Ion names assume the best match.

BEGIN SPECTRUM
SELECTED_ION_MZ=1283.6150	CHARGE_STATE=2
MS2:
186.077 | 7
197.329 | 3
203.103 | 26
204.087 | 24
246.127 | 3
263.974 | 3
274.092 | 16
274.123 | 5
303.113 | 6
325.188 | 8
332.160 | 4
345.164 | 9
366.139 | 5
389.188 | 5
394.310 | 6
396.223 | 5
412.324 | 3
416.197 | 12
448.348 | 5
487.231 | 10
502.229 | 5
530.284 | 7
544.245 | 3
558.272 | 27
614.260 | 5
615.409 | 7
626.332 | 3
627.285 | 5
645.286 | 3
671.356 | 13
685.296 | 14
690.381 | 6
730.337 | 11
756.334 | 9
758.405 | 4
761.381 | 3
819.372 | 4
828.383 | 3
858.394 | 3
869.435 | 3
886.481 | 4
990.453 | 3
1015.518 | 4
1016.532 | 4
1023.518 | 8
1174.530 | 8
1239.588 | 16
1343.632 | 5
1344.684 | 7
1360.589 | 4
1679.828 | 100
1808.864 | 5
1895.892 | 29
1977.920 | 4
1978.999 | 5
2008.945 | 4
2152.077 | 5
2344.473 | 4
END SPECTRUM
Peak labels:
y7+ 690.381
y9+ 1023.518
y11+ 1239.588
y15+ 1679.828
y16+ 1808.864
y17+ 1895.892
b3+ 303.113
b4+ 416.197
b5+ 487.231
b6+ 558.272
b7+ 671.356
b9-H2O+ 869.435
int C(+57.02)L-CO 246.127
int C(+57.02)L 274.123
Ranked matches:
- AAC(+57.02)LAALSEPETLTDFWSSAVQAK	high, 90%
Mods: carbamidomethylation on C3
Elemental formula: C113H176N28O38S
Share of listed intensity explained: 47%
Bond coverage: 10 of 23
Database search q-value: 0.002
From protein: Ubiquitin carboxyl-terminal hydrolase (usp5, Q1MT86)
Cleavage: one end was not made by the enzyme
Residues the ladder does not order: A1-C3, P10-L13, T14-D15, F16-W17, S18-K24

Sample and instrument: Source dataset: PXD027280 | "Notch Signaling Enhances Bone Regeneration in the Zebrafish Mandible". The biological material was derived from Danio rerio. Conditions of this sample: material: regenerating mandible tissue. Proteins were digested with trypsin. The spectra were recorded on Q Exactive HF. The peak lists were processed by MaxQuant, which moves fragments of known charge to their 1+ m/z.